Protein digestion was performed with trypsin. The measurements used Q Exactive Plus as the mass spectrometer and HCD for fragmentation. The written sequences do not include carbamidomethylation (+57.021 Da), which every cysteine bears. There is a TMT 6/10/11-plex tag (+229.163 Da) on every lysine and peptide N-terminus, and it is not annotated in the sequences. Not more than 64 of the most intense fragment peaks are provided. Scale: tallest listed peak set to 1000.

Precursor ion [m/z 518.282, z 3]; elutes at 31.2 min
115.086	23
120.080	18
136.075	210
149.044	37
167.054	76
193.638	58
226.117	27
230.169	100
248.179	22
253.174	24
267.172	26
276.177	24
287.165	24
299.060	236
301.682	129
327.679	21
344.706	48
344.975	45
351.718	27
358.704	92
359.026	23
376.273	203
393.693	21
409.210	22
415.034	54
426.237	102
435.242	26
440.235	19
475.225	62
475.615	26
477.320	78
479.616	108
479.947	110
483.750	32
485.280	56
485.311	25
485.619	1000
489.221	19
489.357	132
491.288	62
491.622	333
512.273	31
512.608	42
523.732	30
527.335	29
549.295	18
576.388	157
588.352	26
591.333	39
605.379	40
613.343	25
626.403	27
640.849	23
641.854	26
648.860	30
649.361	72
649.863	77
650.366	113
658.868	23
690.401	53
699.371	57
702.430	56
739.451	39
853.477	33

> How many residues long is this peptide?
It contains 8 residues.

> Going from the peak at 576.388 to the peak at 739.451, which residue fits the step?
Spacing 163.063 -> tyrosine (Y), residue mass 163.063.

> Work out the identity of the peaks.
mz,ion
376.273,y1
489.357,y2
576.388,y3
739.451,y4
193.638,b1^2+
267.172,b2^2+
489.221,b5^2+
301.682,b3-H3PO4^2+
358.704,b4-H3PO4^2+
440.235,b5-H3PO4^2+
483.750,b6-H3PO4^2+
523.732,b6-H2O^2+
485.619,precursor-H3PO4^3+
512.273,precursor-H2O^3+
512.608,precursor-NH3^3+
120.080,imm F
136.075,imm Y
230.169,whole tag

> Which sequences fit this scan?
RFS(+79.97)NYSLK (prob. 99%)

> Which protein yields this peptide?
Rho guanine nucleotide exchange factor 5 isoform X1 (arhgef15b, A0A8M3BE83), residues 377 to 384.

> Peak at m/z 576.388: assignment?
That peak, m/z 576.388, is y3: the last 3 residues (SLK), charge 1+.

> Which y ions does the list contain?
y1, y2, y3 and y4.